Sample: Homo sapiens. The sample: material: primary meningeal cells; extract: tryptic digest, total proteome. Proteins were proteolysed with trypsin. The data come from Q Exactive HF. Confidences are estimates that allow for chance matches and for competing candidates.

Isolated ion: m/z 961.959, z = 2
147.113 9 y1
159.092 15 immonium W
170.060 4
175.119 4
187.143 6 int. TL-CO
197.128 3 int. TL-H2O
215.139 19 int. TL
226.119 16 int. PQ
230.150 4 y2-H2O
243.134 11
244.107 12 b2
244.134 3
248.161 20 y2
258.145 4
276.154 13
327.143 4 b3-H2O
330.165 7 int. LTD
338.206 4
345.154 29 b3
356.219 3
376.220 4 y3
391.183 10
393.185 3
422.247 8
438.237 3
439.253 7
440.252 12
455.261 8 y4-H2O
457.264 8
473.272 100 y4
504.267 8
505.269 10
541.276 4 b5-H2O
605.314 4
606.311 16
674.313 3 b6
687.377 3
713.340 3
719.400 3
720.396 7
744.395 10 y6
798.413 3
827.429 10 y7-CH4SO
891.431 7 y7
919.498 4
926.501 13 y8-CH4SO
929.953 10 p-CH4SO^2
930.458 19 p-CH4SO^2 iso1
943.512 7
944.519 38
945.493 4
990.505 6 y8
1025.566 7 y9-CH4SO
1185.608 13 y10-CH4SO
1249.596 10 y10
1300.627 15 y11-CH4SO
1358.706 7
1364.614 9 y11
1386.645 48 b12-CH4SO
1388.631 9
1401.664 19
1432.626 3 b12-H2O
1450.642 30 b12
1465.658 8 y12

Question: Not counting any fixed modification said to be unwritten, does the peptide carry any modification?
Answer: Yes. On the peptide: carbamidomethylation on C7 and oxidation on M10.

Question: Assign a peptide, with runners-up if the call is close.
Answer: WGTLTDC(+57.02)VVM(+15.99)RDPQTK, very high

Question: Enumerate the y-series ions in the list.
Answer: y1, y2, y3, y4, y6, y7, y8, y10, y11 and y12.

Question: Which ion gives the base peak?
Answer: The peak at m/z 473.272 is the ion y4, which here means the last 4 residues (PQTK), charge 1+.